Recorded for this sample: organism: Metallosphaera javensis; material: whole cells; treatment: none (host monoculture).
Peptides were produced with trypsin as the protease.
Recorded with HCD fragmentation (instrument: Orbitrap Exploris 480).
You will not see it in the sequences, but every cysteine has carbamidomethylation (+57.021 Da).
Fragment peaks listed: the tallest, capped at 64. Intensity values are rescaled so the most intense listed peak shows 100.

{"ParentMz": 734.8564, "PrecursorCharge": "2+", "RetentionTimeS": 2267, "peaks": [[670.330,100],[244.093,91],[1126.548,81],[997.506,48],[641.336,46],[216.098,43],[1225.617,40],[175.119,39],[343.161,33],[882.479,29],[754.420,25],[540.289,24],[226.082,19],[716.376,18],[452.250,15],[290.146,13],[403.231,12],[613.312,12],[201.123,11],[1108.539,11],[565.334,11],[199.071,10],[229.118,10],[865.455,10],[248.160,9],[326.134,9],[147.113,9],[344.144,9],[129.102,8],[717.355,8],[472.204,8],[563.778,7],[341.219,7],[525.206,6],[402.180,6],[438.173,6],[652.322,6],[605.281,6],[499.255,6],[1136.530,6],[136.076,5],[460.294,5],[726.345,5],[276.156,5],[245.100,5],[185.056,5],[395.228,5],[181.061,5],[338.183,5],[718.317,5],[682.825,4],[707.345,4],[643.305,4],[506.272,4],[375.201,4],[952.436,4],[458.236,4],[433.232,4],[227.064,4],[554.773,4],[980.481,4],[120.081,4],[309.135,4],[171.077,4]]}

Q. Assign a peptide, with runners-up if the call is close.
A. NEVEDQITHIDR
Assignment confidence: high
Other candidates: none found

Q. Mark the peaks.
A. y(1) at 175.119, internal-EV-CO at 201.123, a(2) at 216.098, b(2)-H2O at 226.082, b(2)-NH3 at 227.064, internal-EV at 229.118, b(2) at 244.093, y(2) at 290.146, b(3)-NH3 at 326.134, b(3) at 343.161, internal-VED at 344.144, y(3) at 403.231, y(7)-NH3++ at 433.232, b(4) at 472.204, y(8)++ at 499.255, y(4) at 540.289, y(9)-H2O++ at 554.773, y(9)++ at 563.778, y(10)++ at 613.312, y(5) at 641.336, parent-NH3++ at 726.345, y(6) at 754.420, y(7)-NH3 at 865.455, y(7) at 882.479, y(8)-NH3 at 980.481, y(8) at 997.506, y(9)-H2O at 1108.539, y(9) at 1126.548, y(10) at 1225.617

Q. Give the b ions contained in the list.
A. b2, b3 and b4.

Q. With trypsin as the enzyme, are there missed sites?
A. No, none.

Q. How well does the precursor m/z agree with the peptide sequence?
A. Calc. m/z 734.8550, error +1.9 ppm.

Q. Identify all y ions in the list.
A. y1, y2, y3, y4, y5, y6, y7, y8, y9 and y10.